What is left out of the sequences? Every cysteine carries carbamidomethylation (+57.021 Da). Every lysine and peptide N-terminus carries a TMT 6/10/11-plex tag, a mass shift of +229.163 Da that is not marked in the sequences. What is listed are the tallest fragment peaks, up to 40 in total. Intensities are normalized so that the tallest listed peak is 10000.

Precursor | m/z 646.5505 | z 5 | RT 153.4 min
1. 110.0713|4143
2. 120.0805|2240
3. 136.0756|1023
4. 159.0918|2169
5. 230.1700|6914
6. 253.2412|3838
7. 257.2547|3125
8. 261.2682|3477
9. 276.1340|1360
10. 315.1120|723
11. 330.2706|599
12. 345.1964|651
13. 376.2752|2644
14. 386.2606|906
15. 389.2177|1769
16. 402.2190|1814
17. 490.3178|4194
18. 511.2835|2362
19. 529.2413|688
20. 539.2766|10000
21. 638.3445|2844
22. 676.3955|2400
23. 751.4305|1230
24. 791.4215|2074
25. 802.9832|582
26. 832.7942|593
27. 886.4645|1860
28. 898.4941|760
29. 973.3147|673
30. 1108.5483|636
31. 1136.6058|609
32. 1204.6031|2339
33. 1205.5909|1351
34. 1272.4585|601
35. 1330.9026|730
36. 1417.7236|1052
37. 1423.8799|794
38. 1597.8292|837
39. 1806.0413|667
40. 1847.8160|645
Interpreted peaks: 376.2752 = y1 +K, 490.3178 = y2 +N, 676.3955 = y3 +W, 791.4215 = y4 +D, 1204.6031 = y8, 345.1964 = b1 +D, 402.2190 = b2 +G, 539.2766 = b3 +H, 638.3445 = b4 +V, 751.4305 = b5 +I, 898.4941 = b6 +F, 1417.7236 = b10, 511.2835 = a3, 276.1340 = int. FQ, 315.1120 = int. PGC, 389.2177 = int. IFQ, 529.2413 = int. LYDH, 110.0713 = H immonium, 120.0805 = F immonium, 136.0756 = Y immonium, 159.0918 = W immonium, 230.1700 = intact tag
Sequence: DGHVIFQLYDHIKPGCVDWNK
Estimated probability: 0.99
Alternative assignments: none found
Chemical formula: C140[13C]12H229N34[15N]3O38S
Mass error: +0.1 ppm
Backbone bonds with an ion: 12 of 20
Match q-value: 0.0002
Source protein: Plastin-3 (MGAL_10B016256, A0A8B6C763)
Protein positions: 414-434
Species: Mytilus galloprovincialis

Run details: This one is from Mytilus galloprovincialis. The digestion used trypsin. Instrument | LTQ Orbitrap Elite.